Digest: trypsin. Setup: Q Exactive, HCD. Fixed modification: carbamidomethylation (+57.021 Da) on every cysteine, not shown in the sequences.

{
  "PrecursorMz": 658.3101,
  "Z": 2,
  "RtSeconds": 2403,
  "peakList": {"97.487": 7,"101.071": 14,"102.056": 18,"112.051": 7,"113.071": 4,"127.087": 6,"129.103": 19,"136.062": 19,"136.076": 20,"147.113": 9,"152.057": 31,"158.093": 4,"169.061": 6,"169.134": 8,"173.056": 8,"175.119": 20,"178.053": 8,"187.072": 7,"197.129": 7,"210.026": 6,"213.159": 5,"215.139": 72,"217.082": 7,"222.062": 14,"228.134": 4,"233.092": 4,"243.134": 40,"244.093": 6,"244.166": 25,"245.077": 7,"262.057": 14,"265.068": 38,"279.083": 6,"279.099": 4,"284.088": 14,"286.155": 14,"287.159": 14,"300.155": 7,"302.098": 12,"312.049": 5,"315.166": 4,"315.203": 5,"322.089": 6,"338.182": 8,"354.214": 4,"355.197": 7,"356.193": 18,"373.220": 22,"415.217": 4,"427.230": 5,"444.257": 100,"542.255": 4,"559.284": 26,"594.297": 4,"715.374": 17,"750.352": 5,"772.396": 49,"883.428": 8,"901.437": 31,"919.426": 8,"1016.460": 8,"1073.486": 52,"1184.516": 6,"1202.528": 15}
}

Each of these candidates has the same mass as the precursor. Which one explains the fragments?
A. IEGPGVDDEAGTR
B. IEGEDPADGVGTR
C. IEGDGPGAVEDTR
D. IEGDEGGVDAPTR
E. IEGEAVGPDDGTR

D
Per candidate, the matched b and y ions number 7 for A, 7 for B, 7 for C, 12 for D and 6 for E.

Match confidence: 0.99
Ion assignments:
mz,ion
175.119,y1
373.220,y3
444.257,y4
559.284,y5
715.374,y7
772.396,y8
901.437,y9
1016.460,y10
1073.486,y11
1202.528,y12
243.134,b2
300.155,b3
158.093,y1-NH3
356.193,y3-NH3
427.230,y4-NH3
542.255,y5-NH3
883.428,y9-H2O
1184.516,y12-H2O
215.139,a2
169.061,EG-H2O internal
173.056,GD internal
187.072,EG internal
217.082,DE-CO internal
244.093,EGG internal
245.077,DE internal
284.088,EGD-H2O internal
302.098,EGD internal
102.056,immonium E